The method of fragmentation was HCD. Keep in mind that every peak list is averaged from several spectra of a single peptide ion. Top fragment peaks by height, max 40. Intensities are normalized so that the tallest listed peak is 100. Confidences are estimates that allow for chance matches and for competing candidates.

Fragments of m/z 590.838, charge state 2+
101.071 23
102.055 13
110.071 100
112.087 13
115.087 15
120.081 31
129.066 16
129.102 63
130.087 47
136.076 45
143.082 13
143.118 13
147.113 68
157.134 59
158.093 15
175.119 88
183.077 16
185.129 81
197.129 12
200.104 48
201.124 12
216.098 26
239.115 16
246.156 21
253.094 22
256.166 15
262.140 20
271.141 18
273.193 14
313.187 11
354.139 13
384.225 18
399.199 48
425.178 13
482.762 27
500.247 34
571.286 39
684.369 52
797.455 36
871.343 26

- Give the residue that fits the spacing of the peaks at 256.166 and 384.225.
  The gap comes to 128.059. The residue that fits is glutamine (Q), residue mass 128.059.

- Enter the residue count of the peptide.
  Its length is 11 residues.

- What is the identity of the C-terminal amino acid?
  K, that is, lysine.

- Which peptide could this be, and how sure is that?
  LAAQILATHDK
Assignment confidence: confident

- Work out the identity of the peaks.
  imm. Q (101.071) | imm. H (110.071) | internal AA-CO (115.087) | y1-H2O (129.102) | y1-NH3 (130.087) | internal AA (143.082) | y1 (147.113) | a2 (157.134) | b2 (185.129) | internal AQ (200.104) | internal TH (239.115) | internal HD (253.094) | b3 (256.166) | y2 (262.140) | internal AAQ (271.141) | internal AQI (313.187) | internal THD (354.139) | b4 (384.225) | y3 (399.199) | internal ATHD (425.178) | y4 (500.247) | y5 (571.286) | y6 (684.369) | y7 (797.455)

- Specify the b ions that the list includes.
  b2, b3 and b4.